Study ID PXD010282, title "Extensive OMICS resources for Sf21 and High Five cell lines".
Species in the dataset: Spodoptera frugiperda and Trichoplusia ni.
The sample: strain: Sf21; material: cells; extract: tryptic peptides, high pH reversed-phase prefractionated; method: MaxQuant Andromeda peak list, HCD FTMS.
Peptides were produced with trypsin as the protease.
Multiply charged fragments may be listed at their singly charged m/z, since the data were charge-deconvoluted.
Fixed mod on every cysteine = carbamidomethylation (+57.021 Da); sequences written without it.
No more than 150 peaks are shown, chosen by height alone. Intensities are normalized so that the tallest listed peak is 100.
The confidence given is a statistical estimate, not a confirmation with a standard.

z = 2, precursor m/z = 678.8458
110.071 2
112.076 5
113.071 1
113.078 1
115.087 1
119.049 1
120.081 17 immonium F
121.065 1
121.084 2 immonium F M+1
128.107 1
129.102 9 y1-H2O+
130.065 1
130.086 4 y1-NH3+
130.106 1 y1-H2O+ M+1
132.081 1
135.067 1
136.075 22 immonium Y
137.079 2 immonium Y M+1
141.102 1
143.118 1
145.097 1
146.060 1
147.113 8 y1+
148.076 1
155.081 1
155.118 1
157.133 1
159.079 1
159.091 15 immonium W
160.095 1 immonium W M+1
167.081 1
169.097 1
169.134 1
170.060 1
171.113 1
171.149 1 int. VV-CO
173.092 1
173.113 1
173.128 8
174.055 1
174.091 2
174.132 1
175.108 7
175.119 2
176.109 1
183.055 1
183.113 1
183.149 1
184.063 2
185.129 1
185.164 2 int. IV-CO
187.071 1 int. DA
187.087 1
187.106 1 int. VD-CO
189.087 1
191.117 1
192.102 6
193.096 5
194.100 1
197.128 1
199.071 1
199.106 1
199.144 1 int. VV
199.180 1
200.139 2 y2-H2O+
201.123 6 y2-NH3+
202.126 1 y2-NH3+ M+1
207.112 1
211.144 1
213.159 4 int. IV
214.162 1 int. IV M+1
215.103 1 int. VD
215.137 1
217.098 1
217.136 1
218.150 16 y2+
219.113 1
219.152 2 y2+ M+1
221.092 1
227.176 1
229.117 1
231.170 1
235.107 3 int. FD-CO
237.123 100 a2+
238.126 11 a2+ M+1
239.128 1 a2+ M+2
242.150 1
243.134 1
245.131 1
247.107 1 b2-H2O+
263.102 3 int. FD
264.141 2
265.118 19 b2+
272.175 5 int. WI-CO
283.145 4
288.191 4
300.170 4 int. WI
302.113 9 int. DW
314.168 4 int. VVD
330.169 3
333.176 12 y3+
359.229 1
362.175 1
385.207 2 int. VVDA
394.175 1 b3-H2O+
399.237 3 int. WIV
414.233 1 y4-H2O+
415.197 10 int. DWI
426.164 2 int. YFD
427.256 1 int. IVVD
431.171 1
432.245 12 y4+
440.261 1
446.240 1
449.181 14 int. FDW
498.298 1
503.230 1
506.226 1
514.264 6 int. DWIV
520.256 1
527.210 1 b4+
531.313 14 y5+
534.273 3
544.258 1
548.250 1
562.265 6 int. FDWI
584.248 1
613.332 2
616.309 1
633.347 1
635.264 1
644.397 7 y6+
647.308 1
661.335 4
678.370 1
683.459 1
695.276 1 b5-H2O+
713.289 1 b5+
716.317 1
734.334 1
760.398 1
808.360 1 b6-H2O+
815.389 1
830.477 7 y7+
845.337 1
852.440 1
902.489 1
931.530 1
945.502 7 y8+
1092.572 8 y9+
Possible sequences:
- TYFDWIVVDAK: confident
Modified residues: none; Theoretical neutral mass: 1355.6762 Da; Cleavages seen: 9 of 10; Order not fixed by the main ion series: T1-Y2